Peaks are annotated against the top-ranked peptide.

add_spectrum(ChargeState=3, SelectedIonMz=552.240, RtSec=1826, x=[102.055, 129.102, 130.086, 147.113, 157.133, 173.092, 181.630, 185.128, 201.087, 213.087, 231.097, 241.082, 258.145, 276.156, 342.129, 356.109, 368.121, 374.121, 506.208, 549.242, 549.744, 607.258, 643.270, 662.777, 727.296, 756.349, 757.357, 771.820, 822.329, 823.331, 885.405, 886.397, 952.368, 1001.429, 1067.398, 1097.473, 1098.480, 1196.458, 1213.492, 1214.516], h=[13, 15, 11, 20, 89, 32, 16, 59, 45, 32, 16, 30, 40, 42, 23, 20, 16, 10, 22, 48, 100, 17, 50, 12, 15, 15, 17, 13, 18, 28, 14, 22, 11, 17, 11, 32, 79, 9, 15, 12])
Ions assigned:
ion	m/z
y1 +K	147.113
y2 +E	276.156
y4 +DD	506.208
y5 +H	643.270
y6 +I	756.349
y7 +E	885.405
y9 +PD	1097.473
y9 2+	549.242
b2 +LA	185.128
y1-H2O	129.102
y1-NH3	130.086
y2-H2O	258.145
a2	157.133
internal AE-CO	173.092
internal AE	201.087
internal DP	213.087
internal EDP	342.129
internal EED-H2O	356.109
internal HDD	368.121
internal EED	374.121
E immonium	102.055
Plausible peptides:
* LAEEDPDEIHDDEK 99%
PTMs: none
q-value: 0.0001
Precursor neutral mass: 1653.698 Da
Order not fixed by the main ion series: L1-A2, E3-D5, P6-D7

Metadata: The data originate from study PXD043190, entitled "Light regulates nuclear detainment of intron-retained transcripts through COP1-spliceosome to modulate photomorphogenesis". Material from Arabidopsis thaliana was analysed. Experimental condition: genotype: DCS2 overexpression (YFP tag); treatment: immunoprecipitation bait DCS2 (YFP tag). Proteins were cut into peptides with trypsin. Spectra were acquired by HCD fragmentation; the instrument was Orbitrap Fusion.